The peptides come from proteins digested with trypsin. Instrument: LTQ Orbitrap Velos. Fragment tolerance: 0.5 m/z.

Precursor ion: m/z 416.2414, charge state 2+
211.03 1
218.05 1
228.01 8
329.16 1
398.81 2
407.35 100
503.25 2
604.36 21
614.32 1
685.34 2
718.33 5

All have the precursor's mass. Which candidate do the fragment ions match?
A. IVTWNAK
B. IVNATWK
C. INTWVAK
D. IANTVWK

The peptide is INTWVAK (C).

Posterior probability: 0.99
Explained peaks: 407.35 is p-H2O(2+); 604.36 is y5; 228.01 is b2; 718.33 is y6; 503.25 is y4; 685.34 is b6; 211.03 is b2-NH3; 218.05 is y2; 329.16 is b3; 614.32 is b5